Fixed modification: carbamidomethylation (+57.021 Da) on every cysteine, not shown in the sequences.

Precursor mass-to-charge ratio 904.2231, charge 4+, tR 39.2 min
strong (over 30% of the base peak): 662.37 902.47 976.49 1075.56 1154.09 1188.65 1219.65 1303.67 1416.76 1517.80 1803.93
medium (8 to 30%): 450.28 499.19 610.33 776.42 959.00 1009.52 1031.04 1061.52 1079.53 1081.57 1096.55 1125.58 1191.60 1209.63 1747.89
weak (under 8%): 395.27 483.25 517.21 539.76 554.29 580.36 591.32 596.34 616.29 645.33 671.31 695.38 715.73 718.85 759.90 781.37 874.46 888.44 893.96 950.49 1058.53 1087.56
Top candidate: QSWDGPKPISIVGSTGSIGTQTLDIVAENPDKFR (confidence 99%)
Formula: C159H253N43O53 | Calculated mass: 3612.8424 Da | Precursor mass error: +5.8 ppm | Residues whose order the peaks leave open: Q1-D4, G5-I9, V12-S14, G16-I18, G19-Q21, A27-E28, P30-D31, K32-R34
Explained peaks: 450.28: y3 | 517.21: b4 | 645.33: y5-NH3 | 662.37: y5 | 776.42: y6 | 781.37: b7-H2O | 888.44: y7-NH3 | 893.96: y16-NH3++ | 902.47: y16++ | 976.49: y8 | 1009.52: b9 | 1031.04: y19++ | 1058.53: y9-NH3 | 1075.56: y9 | 1079.53: b10-NH3 | 1081.57: y20++ | 1096.55: b10 | 1188.65: y10 | 1209.63: b11 | 1303.67: y11 | 1416.76: y12 | 1517.80: y13 | 1803.93: y16

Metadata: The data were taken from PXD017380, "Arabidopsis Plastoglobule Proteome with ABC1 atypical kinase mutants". The sample analysed here came from Arabidopsis thaliana. The sample: strain: Col-0; time: 2.5 weeks growth; medium: soil, 16 hour photoperiod. Digestion was done with trypsin. MS/MS acquired on Q Exactive.